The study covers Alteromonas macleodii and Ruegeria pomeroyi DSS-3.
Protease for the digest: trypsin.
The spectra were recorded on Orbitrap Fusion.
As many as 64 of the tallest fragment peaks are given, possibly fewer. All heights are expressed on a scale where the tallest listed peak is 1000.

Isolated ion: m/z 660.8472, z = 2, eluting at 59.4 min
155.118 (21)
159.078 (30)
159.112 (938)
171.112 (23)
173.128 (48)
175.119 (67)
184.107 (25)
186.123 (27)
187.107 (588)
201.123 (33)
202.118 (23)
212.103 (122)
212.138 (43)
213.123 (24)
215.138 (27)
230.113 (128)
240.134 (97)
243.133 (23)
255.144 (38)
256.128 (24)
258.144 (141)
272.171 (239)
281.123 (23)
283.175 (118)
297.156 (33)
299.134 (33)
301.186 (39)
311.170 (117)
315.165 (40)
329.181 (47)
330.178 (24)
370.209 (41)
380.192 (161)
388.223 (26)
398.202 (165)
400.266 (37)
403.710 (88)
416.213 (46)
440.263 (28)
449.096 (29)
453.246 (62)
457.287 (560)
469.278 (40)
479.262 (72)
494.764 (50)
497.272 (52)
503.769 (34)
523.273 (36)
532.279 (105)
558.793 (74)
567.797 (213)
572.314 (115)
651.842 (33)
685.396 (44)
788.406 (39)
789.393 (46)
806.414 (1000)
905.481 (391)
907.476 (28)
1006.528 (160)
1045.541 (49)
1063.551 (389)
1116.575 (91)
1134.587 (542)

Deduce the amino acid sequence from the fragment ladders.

For the precursor at m/z 660.8472 in charge state 2+, the neutral mass is 1319.680 Da.

y ions: C-terminus first, starting mass water plus a proton (19.018):
y1 175.119: +156.101 = R
y2 272.171: +97.052 = P
y3 400.266: +128.095 = K
y4 457.287: +57.021 = G
y5 572.314: +115.027 = D
y7 806.414: +234.100 = a gap, perhaps A + Y, or F + S, or H + P
y8 905.481: +99.067 = V
y9 1006.528: +101.047 = T
y10 1063.551: +57.023 = G
y11 1134.587: +71.036 = A
Intact peptide (MH+) less the final y ion: 186.10 = a gap, perhaps S + V

Here is the b series, read from the N-terminus and starting from a proton (1.007):
b2 187.107: +186.100 = a gap, perhaps S + V
b3 258.144: +71.037 = A
b4 315.165: +57.021 = G
b5 416.213: +101.048 = T

What the steps support is [gap 186.100]AGTV[gap 234.100]DGKPR; they leave the rest open.

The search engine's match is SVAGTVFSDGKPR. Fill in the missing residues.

186.100 Da is SV, whose residues add up to 186.100.
234.100 Da is FS, whose residues add up to 234.100.
Whole peptide: calculated 1319.683 Da, measured 1319.680.

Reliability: very strong
What each peak is: 806.414 -> y7; 159.112 -> a2; 187.107 -> b2; 457.287 -> y4; 1134.587 -> y11; 905.481 -> y8; 1063.551 -> y10; 272.171 -> y2; 567.797 -> y11 2+; 398.202 -> b5-H2O; 1006.528 -> y9; 258.144 -> b3; 230.113 -> AGT internal; 212.103 -> AGT-H2O internal; 283.175 -> GKP internal; 572.314 -> y5; 532.279 -> y10 2+; 240.134 -> b3-H2O; 1116.575 -> y11-H2O; 403.710 -> y7 2+; 558.793 -> y11-H2O 2+; 175.119 -> y1; 453.246 -> y8 2+; 497.272 -> b6-H2O; 494.764 -> y9-H2O 2+; 1045.541 -> y10-H2O; 173.128 -> TV-CO internal; 329.181 -> VAGT internal; 789.393 -> y7-NH3; 416.213 -> b5; 315.165 -> b4; 788.406 -> y7-H2O; 255.144 -> y2-NH3; 400.266 -> y3; 523.273 -> y10-H2O 2+; 503.769 -> y9 2+; 297.156 -> b4-H2O; 651.842 -> precursor-H2O 2+; 201.123 -> TV internal; 159.078 -> GT internal; 440.263 -> y4-NH3; 186.123 -> GK internal; 330.178 -> y6 2+; 171.112 -> VA internal